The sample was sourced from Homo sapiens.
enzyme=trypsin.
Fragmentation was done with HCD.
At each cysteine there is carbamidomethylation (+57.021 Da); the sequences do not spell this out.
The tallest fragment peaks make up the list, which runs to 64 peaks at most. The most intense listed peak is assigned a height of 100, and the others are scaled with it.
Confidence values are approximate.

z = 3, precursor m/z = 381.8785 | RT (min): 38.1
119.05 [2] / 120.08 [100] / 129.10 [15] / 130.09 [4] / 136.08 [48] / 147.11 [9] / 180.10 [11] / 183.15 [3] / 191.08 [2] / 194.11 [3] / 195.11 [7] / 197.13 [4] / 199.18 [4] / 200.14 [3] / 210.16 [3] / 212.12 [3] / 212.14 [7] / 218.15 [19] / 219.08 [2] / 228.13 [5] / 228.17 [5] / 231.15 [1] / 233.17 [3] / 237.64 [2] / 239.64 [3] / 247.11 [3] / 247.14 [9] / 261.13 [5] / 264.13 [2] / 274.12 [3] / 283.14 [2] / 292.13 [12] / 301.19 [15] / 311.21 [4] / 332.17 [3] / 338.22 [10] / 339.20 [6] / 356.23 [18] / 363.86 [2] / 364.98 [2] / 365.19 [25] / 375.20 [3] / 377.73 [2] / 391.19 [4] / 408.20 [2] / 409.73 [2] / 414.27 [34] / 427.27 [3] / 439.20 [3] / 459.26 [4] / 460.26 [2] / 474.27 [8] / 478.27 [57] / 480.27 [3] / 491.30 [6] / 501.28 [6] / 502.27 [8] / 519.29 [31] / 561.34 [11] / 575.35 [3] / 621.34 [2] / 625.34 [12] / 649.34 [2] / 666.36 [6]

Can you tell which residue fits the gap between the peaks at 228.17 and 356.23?
The gap equals 128.06 and corresponds to glutamine (Q), which has a residue mass of 128.06.

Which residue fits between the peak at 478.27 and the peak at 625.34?
Here the gap is 147.07, a match for phenylalanine (F) with its residue mass of 147.07.

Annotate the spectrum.
147.11 = y1 | 218.15 = y2 | 365.19 = y3 | 478.27 = y4 | 239.64 = y4++ | 625.34 = y5 | 228.17 = b2 | 356.23 = b3 | 519.29 = b4 | 666.36 = b5 | 129.10 = y1-H2O | 130.09 = y1-NH3 | 200.14 = y2-H2O | 301.19 = y3-CH4SO | 414.27 = y4-CH4SO | 460.26 = y4-H2O | 561.34 = y5-CH4SO | 210.16 = b2-H2O | 338.22 = b3-H2O | 339.20 = b3-NH3 | 501.28 = b4-H2O | 502.27 = b4-NH3 | 649.34 = b5-NH3 | 491.30 = a4 | 191.08 = int M(ox)A-CO | 219.08 = int M(ox)A | 228.13 = int VQ | 261.13 = int LM(ox) | 264.13 = int QY-CO | 292.13 = int QY | 332.17 = int LM(ox)A | 408.20 = int FLM(ox) | 439.20 = int QYF | 120.08 = imm F | 136.08 = imm Y

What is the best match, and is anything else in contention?
KVQYFLM(ox)AK (99%)

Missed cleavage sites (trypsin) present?
Missed cleavage count: 1; located after K1.

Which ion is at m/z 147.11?
m/z 147.11 represents y1, namely the last residue (K), charge 1+.

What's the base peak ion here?
At m/z 120.08 the ion is imm F, which denotes the immonium ion of phenylalanine.